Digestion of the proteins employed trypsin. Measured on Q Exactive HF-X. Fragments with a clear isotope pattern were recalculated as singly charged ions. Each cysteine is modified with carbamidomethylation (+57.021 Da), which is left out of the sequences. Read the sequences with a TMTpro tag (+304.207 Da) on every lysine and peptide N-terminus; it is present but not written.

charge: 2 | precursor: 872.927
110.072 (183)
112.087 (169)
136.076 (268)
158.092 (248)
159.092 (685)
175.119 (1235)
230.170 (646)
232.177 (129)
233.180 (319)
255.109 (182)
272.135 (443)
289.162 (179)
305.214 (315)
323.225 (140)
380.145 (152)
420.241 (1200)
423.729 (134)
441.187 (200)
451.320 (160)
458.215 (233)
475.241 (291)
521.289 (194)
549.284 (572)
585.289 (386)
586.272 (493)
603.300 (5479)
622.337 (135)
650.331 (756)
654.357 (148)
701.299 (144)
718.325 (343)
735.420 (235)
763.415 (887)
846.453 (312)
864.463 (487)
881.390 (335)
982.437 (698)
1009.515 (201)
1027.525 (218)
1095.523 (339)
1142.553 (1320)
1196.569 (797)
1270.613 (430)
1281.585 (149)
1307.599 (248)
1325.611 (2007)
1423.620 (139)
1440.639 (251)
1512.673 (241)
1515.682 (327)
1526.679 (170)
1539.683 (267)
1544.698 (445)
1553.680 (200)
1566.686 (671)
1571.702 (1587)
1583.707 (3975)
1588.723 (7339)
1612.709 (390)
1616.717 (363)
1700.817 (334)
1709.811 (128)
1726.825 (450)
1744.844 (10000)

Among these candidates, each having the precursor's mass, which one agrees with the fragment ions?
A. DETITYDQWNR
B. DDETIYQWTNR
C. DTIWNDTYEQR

DETITYDQWNR, option A.

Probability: 99%
Annotated peaks: 112.087 immonium R-NH3 | 136.076 immonium Y | 158.092 y1-NH3+ | 159.092 immonium W | 175.119 y1+ | 272.135 y2-NH3+ | 289.162 y2+ | 305.214 cleaved tag | 380.145 int TYD | 420.241 b1+ | 458.215 y3-NH3+ | 475.241 y3+ | 521.289 a2+ | 549.284 b2+ | 585.289 y4-H2O+ | 586.272 y4-NH3+ | 603.300 y4+ | 622.337 a3+ | 650.331 b3+ | 701.299 y5-NH3+ | 718.325 y5+ | 735.420 a4+ | 763.415 b4+ | 846.453 b5-H2O+ | 864.463 b5+ | 881.390 y6+ | 982.437 y7+ | 1009.515 b6-H2O+ | 1027.525 b6+ | 1095.523 y8+ | 1142.553 b7+ | 1196.569 y9+ | 1270.613 b8+ | 1307.599 y10-H2O+ | 1325.611 y10+ | 1744.844 p+